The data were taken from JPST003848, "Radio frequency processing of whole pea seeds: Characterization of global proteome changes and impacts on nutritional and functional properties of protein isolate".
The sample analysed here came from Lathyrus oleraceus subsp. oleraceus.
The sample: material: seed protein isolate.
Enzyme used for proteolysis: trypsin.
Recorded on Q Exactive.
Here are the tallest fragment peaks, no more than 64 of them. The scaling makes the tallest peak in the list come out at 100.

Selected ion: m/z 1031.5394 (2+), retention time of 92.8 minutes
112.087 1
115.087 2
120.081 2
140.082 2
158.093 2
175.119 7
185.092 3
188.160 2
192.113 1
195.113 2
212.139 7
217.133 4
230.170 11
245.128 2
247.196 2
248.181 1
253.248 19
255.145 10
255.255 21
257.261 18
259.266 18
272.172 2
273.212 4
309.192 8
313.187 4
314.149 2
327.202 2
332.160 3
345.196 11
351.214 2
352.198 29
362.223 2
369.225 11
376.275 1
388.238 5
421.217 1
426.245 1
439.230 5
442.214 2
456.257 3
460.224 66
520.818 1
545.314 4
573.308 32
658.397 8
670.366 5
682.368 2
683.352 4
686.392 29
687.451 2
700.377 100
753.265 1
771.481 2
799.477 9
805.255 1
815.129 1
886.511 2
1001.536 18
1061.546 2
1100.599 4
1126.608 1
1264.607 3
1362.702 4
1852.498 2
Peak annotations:
  175.119 y1 +R
  272.172 y2 +P
  369.225 y3 +P
  456.257 y4 +S
  700.377 y6 +PF
  1061.546 y9 +VFD
  345.196 b1 +(tmt)-D
  460.224 b2 +D
  573.308 b3 +L
  686.392 b4 +L
  799.477 b5 +L
  886.511 b6 +S
  1001.536 b7 +D
  1100.599 b8 +V
  1362.702 b10 +FD
  158.093 y1-NH3
  255.145 y2-NH3
  351.214 y3-H2O
  352.198 y3-NH3
  439.230 y4-NH3
  682.368 y6-H2O
  683.352 y6-NH3
  442.214 b2-H2O
  545.314 a3
  658.397 a4
  771.481 a5
  185.092 internal SP
  195.113 internal PP
  217.133 internal PF-CO
  245.128 internal PF
  314.149 internal PFS-H2O
  332.160 internal PFS
  112.087 imm. R-NH3
  120.081 imm. F
  230.170 tag ion
Leading candidate: (tmt)-DDLLLSDVFDPFSPPR - 99%
Formula: C92[13C]4H145N20[15N]O29
Mass error: +1.0 ppm
Intensity explained: 74%
Backbone bonds with an ion: 13 of 15
Neutral mass: 2061.064 Da